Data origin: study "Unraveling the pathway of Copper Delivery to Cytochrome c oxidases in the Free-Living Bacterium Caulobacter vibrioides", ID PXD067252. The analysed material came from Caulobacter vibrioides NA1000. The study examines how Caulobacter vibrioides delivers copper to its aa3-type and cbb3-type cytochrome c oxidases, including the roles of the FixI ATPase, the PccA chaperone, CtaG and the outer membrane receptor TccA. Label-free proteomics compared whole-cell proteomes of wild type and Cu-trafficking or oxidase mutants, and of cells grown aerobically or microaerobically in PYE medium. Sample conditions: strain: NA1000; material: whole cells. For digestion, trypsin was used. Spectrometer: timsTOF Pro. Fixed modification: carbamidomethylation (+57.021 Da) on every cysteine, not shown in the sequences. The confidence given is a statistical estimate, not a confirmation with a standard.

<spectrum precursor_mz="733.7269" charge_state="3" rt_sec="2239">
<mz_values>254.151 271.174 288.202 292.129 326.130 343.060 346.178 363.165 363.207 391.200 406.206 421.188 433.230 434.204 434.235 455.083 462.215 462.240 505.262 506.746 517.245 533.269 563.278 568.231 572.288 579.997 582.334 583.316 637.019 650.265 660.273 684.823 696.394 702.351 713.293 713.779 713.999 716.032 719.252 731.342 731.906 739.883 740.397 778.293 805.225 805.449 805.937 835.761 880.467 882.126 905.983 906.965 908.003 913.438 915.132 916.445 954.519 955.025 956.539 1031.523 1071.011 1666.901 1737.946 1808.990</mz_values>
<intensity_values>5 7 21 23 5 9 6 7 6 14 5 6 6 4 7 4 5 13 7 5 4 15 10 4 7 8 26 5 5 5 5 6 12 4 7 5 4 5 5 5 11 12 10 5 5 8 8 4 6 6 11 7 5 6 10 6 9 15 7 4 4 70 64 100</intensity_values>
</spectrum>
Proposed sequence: AGYVAAGFALDGVHRPITDLR 90%
Modifications: none; Chemical formula: C99H155N29O28; Precursor error: -0.3 ppm; Bond coverage: 9 of 20; Source protein: Hybrid CAP effector domain/patatin phospholipase protein (CCNA_02253, A0A0H3C8L6); Protein positions: 553-573; Taxon: Caulobacter vibrioides; Observed mass: 2198.159 Da; Order not fixed by the main ion series: A1-Y3, L10-D11, G12-D19, L20-R21
Fragment ions:
1808.990	y17
1666.901	y15
1737.946	y16
582.334	y10^2
292.129	b3
288.202	y2
533.269	b6
955.025	y18^2+i
391.200	b4
462.240	b5
696.394	y12^2
731.906	y13^2
954.519	y18^2
805.449	y14^2
271.174	y2-17
572.288	b7-18